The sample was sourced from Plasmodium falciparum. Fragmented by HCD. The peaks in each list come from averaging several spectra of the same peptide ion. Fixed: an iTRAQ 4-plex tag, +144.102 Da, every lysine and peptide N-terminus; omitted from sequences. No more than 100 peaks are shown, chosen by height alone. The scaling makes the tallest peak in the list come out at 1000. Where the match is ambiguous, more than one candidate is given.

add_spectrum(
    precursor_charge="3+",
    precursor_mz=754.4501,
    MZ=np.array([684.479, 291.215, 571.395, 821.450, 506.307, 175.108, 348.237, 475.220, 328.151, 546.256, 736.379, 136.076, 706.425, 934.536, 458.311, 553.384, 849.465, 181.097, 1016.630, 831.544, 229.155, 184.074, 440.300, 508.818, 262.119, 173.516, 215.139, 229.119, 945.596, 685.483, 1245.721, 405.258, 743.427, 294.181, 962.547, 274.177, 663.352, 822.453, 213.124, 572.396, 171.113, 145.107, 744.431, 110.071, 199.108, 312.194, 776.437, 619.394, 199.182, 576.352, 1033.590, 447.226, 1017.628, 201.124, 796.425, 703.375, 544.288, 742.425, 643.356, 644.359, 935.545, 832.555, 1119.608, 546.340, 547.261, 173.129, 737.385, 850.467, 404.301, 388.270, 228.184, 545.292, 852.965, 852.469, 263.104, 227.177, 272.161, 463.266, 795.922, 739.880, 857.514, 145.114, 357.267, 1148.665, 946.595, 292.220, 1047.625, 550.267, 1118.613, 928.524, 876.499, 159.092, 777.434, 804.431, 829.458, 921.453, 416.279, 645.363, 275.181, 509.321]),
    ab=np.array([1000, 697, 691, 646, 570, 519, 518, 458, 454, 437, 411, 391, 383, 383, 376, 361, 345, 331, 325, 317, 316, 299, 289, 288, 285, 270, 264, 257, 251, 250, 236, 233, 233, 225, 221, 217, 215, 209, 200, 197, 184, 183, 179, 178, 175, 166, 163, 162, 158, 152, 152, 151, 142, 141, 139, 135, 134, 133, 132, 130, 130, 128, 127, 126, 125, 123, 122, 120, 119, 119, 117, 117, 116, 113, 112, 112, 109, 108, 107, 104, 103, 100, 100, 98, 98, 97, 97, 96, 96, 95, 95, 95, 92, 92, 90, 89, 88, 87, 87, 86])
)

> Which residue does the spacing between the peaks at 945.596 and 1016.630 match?
The two peaks differ by 71.034; this matches alanine (A), residue mass 71.037.

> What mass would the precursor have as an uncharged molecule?
2260.328 Da = 3 × (m/z − 1.00728).

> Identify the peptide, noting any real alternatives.
VITILFNAPTLIDSITNK (confidence 0.99)

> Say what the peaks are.
145.107 [intact tag], 291.215 [y1], 292.220 [y1 isotope], 294.181 [internal-PTL-H2O], 312.194 [internal-PTL], 357.267 [b2], 405.258 [y2], 440.300 [b3-H2O], 458.311 [b3], 506.307 [y3], 553.384 [b4-H2O], 571.395 [b4], 572.396 [b4 isotope], 619.394 [y4], 684.479 [b5], 685.483 [b5 isotope], 706.425 [y5], 804.431 [y6-NH3], 821.450 [y6], 822.453 [y6 isotope], 831.544 [b6], 832.555 [b6 isotope], 934.536 [y7], 935.545 [y7 isotope], 945.596 [b7], 946.595 [b7 isotope], 1016.630 [b8], 1017.628 [b8 isotope], 1047.625 [y8], 1148.665 [y9], 1245.721 [y10]

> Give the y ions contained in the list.
y1, y2, y3, y4, y5, y6, y7, y8, y9 and y10.

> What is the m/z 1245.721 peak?
m/z 1245.721, ion y10, the last 10 residues (PTLIDSITNK), charge 1+.